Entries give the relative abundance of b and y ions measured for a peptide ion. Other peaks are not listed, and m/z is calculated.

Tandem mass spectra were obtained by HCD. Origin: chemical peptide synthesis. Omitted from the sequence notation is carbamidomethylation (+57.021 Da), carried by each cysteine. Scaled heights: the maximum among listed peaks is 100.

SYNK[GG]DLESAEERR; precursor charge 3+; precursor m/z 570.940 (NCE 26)
[
> 166.114 (7) <y_2^2+>
> 175.119 (1) <y_1>
> 230.635 (3) <y_3^2+>
> 251.103 (14) <b_2>
> 331.220 (1) <y_2>
> 365.146 (1) <b_3>
> 374.191 (7) <y_6^2+>
> 438.712 (3) <y_7^2+>
> 495.254 (15) <y_8^2+>
> 552.768 (33) <y_9^2+>
> 607.283 (3) <b_4>
> 673.837 (28) <y_10^2+>
> 730.858 (100) <y_11^2+>
> 812.390 (3) <y_12^2+>
]

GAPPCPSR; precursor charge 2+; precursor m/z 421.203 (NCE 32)
[
> 129.066 (3) <b_2>
> 175.119 (3) <y_1>
> 260.121 (3) <y_4^2+>
> 308.647 (48) <y_5^2+>
> 357.174 (100) <y_6^2+>
> 359.204 (19) <y_3>
> 519.234 (12) <y_4>
> 616.287 (67) <y_5>
> 713.340 (12) <y_6>
]

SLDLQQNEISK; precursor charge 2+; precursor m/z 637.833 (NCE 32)
[
> 147.113 (16) <y_1>
> 201.123 (79) <b_2>
> 234.145 (39) <y_2>
> 316.150 (100) <b_3>
> 347.229 (16) <y_3>
> 423.719 (5) <y_7^2+>
> 429.234 (8) <b_4>
> 476.271 (8) <y_4>
> 480.261 (2) <y_8^2+>
> 557.293 (3) <b_5>
> 590.314 (25) <y_5>
> 718.373 (42) <y_6>
> 846.432 (48) <y_7>
> 928.437 (4) <b_8>
> 959.516 (31) <y_8>
> 1074.543 (78) <y_9>
]